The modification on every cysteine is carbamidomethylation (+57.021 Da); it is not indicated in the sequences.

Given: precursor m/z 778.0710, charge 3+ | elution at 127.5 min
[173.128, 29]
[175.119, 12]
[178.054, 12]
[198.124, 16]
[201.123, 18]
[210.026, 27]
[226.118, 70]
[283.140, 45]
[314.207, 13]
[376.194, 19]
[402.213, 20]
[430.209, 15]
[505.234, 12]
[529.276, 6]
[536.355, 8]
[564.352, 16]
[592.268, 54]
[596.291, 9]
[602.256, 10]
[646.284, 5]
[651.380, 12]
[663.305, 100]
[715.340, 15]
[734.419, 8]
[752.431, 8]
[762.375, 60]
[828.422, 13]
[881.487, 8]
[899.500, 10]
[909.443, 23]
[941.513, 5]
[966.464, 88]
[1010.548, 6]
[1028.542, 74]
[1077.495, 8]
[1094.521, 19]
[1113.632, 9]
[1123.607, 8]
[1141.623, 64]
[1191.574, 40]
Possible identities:
1) TVLIHSTFELPQGFVASESNR | confident, 99%
Modified residues: none
Monoisotopic mass: 2331.1859 Da
Precursor error: +2.3 ppm
Cleavages seen: 17 of 20
Protein match: DUF4460 domain-containing protein (LtaPh_2619800, A0A640KJ79)
Organism: Leishmania tarentolae
Stretches of unproven order: T1-V2, I4-H5, S19-N20
Peak assignments:
173.128	a_2
175.119	y_1
198.124	internal PQ-CO
201.123	b_2
226.118	internal PQ
283.140	internal PQG
314.207	b_3
376.194	y_3
430.209	internal PQGF
505.234	y_4
529.276	internal PQGFV
536.355	a_5
564.352	b_5
592.268	y_5
596.291	y_11++
646.284	y_6-NH3
651.380	b_6
663.305	y_6
734.419	b_7-H2O
752.431	b_7
762.375	y_7
881.487	b_8-H2O
899.500	b_8
909.443	y_8
966.464	y_9
1028.542	b_9
1077.495	y_10-NH3
1094.521	y_10
1113.632	a_10
1123.607	b_10-H2O
1141.623	b_10
1191.574	y_11

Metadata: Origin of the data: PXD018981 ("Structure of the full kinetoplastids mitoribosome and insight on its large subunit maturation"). Species listed for the study: Leishmania tarentolae and Trypanosoma cruzi cruzi. Digestion protease: trypsin. The instrument was Q Exactive, and the fragmentation method was HCD.